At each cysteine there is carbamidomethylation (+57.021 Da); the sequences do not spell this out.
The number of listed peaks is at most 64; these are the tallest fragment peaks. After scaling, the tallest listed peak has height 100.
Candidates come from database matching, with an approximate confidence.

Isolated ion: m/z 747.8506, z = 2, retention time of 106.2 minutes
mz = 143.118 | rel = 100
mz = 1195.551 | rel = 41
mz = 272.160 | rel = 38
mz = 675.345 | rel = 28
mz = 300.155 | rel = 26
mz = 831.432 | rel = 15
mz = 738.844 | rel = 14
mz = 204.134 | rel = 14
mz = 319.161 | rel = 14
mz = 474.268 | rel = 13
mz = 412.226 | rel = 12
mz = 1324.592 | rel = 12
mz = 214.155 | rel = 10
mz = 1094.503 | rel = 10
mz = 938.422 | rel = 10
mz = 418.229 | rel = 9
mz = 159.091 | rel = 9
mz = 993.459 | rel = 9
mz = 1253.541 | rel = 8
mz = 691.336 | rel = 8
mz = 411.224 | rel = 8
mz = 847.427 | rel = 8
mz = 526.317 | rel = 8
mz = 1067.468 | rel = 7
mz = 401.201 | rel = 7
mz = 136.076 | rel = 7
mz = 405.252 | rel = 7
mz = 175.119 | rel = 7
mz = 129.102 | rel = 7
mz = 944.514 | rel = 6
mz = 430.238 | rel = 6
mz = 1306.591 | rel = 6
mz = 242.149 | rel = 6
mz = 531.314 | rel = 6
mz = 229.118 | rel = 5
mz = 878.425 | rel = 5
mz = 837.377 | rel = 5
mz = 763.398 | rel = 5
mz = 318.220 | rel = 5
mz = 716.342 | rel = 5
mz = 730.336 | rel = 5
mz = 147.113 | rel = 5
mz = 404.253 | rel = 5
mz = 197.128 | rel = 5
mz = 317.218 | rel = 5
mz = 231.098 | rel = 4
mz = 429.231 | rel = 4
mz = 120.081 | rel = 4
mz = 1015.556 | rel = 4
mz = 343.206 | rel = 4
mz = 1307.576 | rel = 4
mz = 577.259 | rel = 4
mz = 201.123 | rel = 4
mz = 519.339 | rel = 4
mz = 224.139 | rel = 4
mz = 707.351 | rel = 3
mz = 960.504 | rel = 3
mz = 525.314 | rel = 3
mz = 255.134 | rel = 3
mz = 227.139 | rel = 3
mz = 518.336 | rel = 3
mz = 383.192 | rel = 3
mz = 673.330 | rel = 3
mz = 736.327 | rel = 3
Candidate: QLWETTM(+15.99)DPTTR (99%)
Error: +3.1 ppm; Explained intensity: 16%; Precursor neutral mass: 1493.687 Da; Order not shown by the fragments: Q1-L2, M7-D8, P9-T11
Fragment matches: 159.091 immonium W, 175.119 y1, 214.155 a2, 224.139 b2-H2O, 242.149 b2, 474.268 y4, 736.327 y6, 738.844 parent-H2O^2, 837.377 y7, 938.422 y8, 1067.468 y9, 1253.541 y10

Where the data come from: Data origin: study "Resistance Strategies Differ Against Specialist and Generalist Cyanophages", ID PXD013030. Experimental condition: organism: Synechococcus; treatment: uninfected. The enzyme used for digestion was trypsin. Fragmentation: HCD; instrument: Q Exactive.